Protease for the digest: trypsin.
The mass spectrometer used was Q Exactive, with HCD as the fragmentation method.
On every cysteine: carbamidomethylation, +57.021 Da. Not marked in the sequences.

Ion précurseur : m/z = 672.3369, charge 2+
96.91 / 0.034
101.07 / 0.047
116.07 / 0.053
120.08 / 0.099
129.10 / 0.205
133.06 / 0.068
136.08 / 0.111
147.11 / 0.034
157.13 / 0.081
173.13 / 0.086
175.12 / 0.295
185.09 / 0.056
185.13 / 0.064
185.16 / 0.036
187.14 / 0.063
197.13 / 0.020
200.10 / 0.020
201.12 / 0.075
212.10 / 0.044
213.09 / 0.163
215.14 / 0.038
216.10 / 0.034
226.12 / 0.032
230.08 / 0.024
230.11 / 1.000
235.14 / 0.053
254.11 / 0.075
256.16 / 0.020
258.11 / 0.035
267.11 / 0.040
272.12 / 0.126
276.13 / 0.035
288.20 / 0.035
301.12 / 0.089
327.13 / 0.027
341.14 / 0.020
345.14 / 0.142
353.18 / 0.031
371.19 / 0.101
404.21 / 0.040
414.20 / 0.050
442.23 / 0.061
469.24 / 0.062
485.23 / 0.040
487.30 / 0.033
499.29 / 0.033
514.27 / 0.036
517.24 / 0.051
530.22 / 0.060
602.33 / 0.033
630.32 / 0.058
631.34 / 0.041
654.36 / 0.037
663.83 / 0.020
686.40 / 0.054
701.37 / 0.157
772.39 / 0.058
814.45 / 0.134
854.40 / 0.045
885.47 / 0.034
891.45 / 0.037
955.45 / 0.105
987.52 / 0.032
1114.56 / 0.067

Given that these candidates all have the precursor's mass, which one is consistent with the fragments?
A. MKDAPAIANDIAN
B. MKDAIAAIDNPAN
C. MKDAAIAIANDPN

Answer: C
Count of matched b and y ions: 1 for A, 5 for B and 10 for C.

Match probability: 99%
Explained peaks:
- 133.06: y1 +N
- 230.11: y2 +P
- 345.14: y3 +D
- 530.22: y5 +AN
- 517.24: b5
- 630.32: b6 +I
- 701.37: b7 +A
- 814.45: b8 +I
- 885.47: b9 +A
- 1114.56: b11 +ND
- 212.10: y2-H2O
- 213.09: y2-NH3
- 327.13: y3-H2O
- 602.33: a6
- 256.16: int AAI
- 258.11: int DAA
- 301.12: int AND
- 371.19: int DAAI
- 414.20: int IAND